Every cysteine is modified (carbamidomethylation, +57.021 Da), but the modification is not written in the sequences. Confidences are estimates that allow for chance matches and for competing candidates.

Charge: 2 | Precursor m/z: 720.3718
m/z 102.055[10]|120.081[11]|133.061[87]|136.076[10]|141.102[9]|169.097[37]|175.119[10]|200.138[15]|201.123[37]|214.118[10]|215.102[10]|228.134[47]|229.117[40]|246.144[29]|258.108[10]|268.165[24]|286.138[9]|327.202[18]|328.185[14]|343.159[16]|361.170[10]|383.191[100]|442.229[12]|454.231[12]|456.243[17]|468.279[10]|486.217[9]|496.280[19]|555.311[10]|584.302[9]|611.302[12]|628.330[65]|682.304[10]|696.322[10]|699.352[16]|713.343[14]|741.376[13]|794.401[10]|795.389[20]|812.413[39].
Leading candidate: LNVEVDAAPAVDLN
Posterior probability: 99%
PTMs: none
Precursor mass error: -0.9 ppm
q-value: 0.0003
Source protein: Keratin, type I cuticular Ha3-II (KRT33B, Q14525)
Taxon: Homo sapiens
Marked peaks:
m/z 102.055[10] <immonium E>|120.081[11] <n/a>|133.061[87] <y1>|136.076[10] <n/a>|141.102[9] <AP-CO internal>|169.097[37] <AP internal>|175.119[10] <n/a>|200.138[15] <a2>|201.123[37] <n/a>|214.118[10] <NV internal>|215.102[10] <VD internal>|228.134[47] <b2>|229.117[40] <y2-NH3>|246.144[29] <y2>|258.108[10] <DAA internal>|268.165[24] <PAV internal>|286.138[9] <VDA internal>|327.202[18] <b3>|328.185[14] <VEV internal>|343.159[16] <y3-H2O>|361.170[10] <y3>|383.191[100] <PAVD internal>|442.229[12] <y4-H2O>|454.231[12] <n/a>|456.243[17] <b4>|468.279[10] <n/a>|486.217[9] <n/a>|496.280[19] <n/a>|555.311[10] <b5>|584.302[9] <n/a>|611.302[12] <y6-NH3>|628.330[65] <y6>|682.304[10] <n/a>|696.322[10] <n/a>|699.352[16] <n/a>|713.343[14] <n/a>|741.376[13] <b7>|794.401[10] <b8-H2O>|795.389[20] <b8-NH3>|812.413[39] <b8>.

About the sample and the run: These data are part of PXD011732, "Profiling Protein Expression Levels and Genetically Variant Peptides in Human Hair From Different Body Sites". Source organism: Homo sapiens. Peptides were generated by digestion with trypsin. Spectra were acquired by HCD fragmentation; the instrument was Q Exactive.